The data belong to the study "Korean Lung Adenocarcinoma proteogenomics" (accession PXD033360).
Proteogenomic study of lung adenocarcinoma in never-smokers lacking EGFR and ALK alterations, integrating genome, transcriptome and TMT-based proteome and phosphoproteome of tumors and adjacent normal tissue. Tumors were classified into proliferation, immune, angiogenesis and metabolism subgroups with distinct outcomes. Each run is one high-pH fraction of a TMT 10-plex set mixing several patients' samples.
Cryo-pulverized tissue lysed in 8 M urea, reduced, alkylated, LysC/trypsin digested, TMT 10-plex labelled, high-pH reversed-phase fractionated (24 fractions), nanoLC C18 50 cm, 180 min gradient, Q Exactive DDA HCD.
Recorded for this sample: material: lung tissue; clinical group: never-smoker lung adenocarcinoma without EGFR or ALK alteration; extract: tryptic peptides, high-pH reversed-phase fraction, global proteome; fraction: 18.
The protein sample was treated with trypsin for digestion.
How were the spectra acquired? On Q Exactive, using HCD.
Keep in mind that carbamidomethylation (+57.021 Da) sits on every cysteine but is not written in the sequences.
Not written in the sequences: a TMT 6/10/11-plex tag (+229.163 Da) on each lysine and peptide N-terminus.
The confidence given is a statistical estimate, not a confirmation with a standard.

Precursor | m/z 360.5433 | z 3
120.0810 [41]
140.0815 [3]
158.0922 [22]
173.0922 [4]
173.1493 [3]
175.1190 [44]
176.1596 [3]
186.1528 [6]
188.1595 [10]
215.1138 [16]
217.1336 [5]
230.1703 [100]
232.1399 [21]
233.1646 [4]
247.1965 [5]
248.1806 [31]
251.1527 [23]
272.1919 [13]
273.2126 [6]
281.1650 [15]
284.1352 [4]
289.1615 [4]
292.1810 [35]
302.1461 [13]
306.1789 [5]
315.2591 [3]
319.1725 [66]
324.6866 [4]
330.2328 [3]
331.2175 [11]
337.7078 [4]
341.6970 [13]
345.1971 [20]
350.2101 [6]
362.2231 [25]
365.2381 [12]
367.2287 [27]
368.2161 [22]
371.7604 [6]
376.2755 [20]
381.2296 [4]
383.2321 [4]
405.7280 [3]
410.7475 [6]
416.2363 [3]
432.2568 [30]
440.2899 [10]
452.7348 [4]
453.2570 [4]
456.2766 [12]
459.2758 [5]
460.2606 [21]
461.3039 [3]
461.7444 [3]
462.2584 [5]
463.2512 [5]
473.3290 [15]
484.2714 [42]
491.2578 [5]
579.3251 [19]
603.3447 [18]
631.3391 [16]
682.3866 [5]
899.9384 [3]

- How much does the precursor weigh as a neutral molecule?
  1078.608 Da, which is the difference m/z − 1.00728 multiplied by 3.

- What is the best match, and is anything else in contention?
  1) DRFISGR [very strong]

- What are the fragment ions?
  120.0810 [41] imm. F
140.0815 [3] ?
158.0922 [22] y1-NH3
173.0922 [4] ?
173.1493 [3] ?
175.1190 [44] y1
176.1596 [3] ?
186.1528 [6] ?
188.1595 [10] ?
215.1138 [16] y2-NH3
217.1336 [5] ?
230.1703 [100] tag ion
232.1399 [21] y2
233.1646 [4] ?
247.1965 [5] ?
248.1806 [31] ?
251.1527 [23] b2(2+)
272.1919 [13] ?
273.2126 [6] ?
281.1650 [15] ?
284.1352 [4] ?
289.1615 [4] ?
292.1810 [35] ?
302.1461 [13] y3-NH3
306.1789 [5] ?
315.2591 [3] ?
319.1725 [66] y3
324.6866 [4] b3(2+)
330.2328 [3] ?
331.2175 [11] ?
337.7078 [4] ?
341.6970 [13] ?
345.1971 [20] b1
350.2101 [6] ?
362.2231 [25] ?
365.2381 [12] ?
367.2287 [27] ?
368.2161 [22] y6(2+)
371.7604 [6] ?
376.2755 [20] ?
381.2296 [4] b4(2+)
383.2321 [4] ?
405.7280 [3] ?
410.7475 [6] ?
416.2363 [3] b5-NH3(2+)
432.2568 [30] y4
440.2899 [10] ?
452.7348 [4] ?
453.2570 [4] b6(2+)
456.2766 [12] ?
459.2758 [5] ?
460.2606 [21] ?
461.3039 [3] ?
461.7444 [3] ?
462.2584 [5] ?
463.2512 [5] ?
473.3290 [15] ?
484.2714 [42] b2-NH3
491.2578 [5] ?
579.3251 [19] y5
603.3447 [18] ?
631.3391 [16] b3-NH3
682.3866 [5] ?
899.9384 [3] ?

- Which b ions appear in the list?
  b1, b2, b3, b4 and b6.